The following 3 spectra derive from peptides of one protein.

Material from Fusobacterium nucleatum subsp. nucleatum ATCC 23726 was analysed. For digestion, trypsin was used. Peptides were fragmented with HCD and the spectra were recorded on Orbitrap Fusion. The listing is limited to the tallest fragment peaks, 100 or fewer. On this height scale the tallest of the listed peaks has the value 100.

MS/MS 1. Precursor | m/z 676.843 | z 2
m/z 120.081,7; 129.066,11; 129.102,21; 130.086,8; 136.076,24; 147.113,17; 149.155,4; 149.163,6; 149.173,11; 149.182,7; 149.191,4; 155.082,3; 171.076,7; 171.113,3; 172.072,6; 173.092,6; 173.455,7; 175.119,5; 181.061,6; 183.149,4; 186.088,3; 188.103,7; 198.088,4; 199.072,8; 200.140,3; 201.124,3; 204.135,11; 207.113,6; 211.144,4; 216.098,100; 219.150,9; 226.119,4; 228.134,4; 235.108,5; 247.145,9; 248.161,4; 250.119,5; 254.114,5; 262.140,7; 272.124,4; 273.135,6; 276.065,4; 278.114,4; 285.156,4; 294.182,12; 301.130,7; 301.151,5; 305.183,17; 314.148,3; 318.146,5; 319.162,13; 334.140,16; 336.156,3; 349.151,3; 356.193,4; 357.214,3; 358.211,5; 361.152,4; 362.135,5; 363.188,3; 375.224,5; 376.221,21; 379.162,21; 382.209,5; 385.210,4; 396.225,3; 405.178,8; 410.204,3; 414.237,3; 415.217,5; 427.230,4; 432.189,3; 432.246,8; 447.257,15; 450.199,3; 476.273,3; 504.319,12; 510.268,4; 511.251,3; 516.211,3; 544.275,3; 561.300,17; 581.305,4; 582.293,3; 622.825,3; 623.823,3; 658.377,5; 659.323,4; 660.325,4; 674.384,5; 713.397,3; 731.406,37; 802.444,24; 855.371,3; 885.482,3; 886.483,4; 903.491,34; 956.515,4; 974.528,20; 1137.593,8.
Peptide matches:
- TNYATAGLNAAGTK | high, 99%
Peak identities: 147.113 [y1 +K] | 248.161 [y2 +T] | 305.183 [y3 +G] | 376.221 [y4 +A] | 447.257 [y5 +A] | 561.300 [y6 +N] | 674.384 [y7 +L] | 731.406 [y8 +G] | 802.444 [y9 +A] | 903.491 [y10 +T] | 974.528 [y11 +A] | 1137.593 [y12 +Y] | 216.098 [b2 +TN] | 379.162 [b3 +Y] | 450.199 [b4 +A] | 129.102 [y1-H2O] | 130.086 [y1-NH3] | 358.211 [y4-H2O] | 544.275 [y6-NH3] | 713.397 [y8-H2O] | 885.482 [y10-H2O] | 956.515 [y11-H2O] | 198.088 [b2-H2O] | 199.072 [b2-NH3] | 361.152 [b3-H2O] | 362.135 [b3-NH3] | 432.189 [b4-H2O] | 188.103 [a2] | 129.066 [int AG] | 155.082 [int AT-H2O] | 171.113 [int GL] | 173.092 [int AT] | 186.088 [int NA] | 200.140 [int LN-CO] | 207.113 [int YA-CO] | 228.134 [int LN] | 235.108 [int YA] | 250.119 [int NY-CO] | 278.114 [int NY] | 285.156 [int GLN] | 301.151 [int ATAG] | 314.148 [int NAAG] | 318.146 [int YAT-H2O] | 336.156 [int YAT] | 349.151 [int NYA] | 356.193 [int AGLN] | 136.076 [imm. Y] | 886.483 [y10-H2O iso1]

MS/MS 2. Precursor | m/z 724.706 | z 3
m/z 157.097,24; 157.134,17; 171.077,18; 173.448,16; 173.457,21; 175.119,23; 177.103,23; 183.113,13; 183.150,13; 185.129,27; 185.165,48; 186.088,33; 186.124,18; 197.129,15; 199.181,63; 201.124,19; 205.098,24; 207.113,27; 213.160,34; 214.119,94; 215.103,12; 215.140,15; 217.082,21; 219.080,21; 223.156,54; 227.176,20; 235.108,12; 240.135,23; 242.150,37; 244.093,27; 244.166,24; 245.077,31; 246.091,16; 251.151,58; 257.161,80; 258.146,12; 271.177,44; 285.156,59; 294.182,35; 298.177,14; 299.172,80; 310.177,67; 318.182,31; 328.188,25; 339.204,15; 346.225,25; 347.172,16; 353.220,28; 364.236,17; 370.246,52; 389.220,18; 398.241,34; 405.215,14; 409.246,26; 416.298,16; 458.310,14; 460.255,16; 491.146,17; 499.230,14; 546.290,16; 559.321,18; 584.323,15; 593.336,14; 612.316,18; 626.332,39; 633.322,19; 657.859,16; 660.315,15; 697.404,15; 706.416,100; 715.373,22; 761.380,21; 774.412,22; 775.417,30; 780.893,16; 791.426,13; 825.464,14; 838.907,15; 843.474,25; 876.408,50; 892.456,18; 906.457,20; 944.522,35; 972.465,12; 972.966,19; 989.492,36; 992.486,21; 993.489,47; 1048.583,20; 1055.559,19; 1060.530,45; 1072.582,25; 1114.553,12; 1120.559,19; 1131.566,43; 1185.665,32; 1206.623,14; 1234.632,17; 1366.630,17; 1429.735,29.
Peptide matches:
- VGGALVDMN(+0.98)EIQTHPTVVYK | high, 99%
Peak identities: 310.177 [y2 +YK] | 409.246 [y3 +V] | 706.416 [y6 +PTV] | 843.474 [y7 +H] | 944.522 [y8 +T] | 1072.582 [y9 +Q] | 1185.665 [y10 +I] | 593.336 [y10++] | 657.859 [y11++ +E] | 1429.735 [y12 +N(+0.98)] | 715.373 [y12++] | 780.893 [y13++ +M] | 157.097 [b2 +VG] | 214.119 [b3 +G] | 285.156 [b4 +A] | 398.241 [b5 +L] | 825.464 [y7-H2O] | 1055.559 [y9-NH3] | 186.124 [a3] | 257.161 [a4] | 370.246 [a5] | 186.088 [int GGA] | 242.150 [int GAL] | 298.177 [int PTV] | 299.172 [int GGAL] | 328.188 [int LVD] | 491.146 [int DMN(+0.98)E]

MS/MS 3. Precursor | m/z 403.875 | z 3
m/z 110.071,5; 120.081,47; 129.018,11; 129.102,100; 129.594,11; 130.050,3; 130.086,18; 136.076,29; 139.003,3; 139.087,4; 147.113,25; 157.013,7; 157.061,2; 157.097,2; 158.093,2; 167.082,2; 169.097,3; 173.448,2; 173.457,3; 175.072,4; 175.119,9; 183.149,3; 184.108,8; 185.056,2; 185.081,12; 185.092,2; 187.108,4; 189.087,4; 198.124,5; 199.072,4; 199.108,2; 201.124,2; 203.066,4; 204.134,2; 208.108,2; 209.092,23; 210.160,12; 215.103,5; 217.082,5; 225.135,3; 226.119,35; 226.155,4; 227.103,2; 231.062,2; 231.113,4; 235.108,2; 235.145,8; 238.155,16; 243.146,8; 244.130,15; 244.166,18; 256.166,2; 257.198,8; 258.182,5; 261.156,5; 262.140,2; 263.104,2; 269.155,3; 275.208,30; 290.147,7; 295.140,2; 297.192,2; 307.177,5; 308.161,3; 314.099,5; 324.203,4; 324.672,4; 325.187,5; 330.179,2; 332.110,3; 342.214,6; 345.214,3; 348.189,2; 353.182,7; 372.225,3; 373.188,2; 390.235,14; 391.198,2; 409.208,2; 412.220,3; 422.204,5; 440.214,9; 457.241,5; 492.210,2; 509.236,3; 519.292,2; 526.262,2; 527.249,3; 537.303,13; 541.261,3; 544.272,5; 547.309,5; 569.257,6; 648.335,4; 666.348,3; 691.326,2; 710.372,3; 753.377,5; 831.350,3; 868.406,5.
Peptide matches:
- NKVDSEFN(+0.98)KK | high, 99%
Peak identities: 147.113 [y1 +K] | 275.208 [y2 +K] | 390.235 [y3 +N(+0.98)] | 537.303 [y4 +F] | 269.155 [y4++] | 666.348 [y5 +E] | 753.377 [y6 +S] | 868.406 [y7 +D] | 243.146 [b2 +NK] | 342.214 [b3 +V] | 457.241 [b4 +D] | 544.272 [b5 +S] | 129.102 [y1-H2O] | 130.086 [y1-NH3] | 257.198 [y2-H2O] | 258.182 [y2-NH3] | 129.594 [y2-NH3++] | 372.225 [y3-H2O] | 187.108 [y3-NH3++] | 519.292 [y4-H2O] | 648.335 [y5-H2O] | 324.672 [y5-H2O++] | 225.135 [b2-H2O] | 226.119 [b2-NH3] | 324.203 [b3-H2O] | 325.187 [b3-NH3] | 440.214 [b4-NH3] | 526.262 [b5-H2O] | 527.249 [b5-NH3] | 314.099 [int DSE-H2O] | 332.110 [int DSE] | 391.198 [int FN(+0.98)K] | 120.081 [imm. F]

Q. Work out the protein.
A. Urocanate reductase (HMPREF0397_1462, D5RE27).

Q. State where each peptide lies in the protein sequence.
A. TNYATAGLNAAGTK (172-185), VGGALVDMNEIQTHPTVVYK (358-377), NKVDSEFNKK (479-488).

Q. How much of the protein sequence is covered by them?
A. The coverage comes to 44 of 577 residues, or 8%.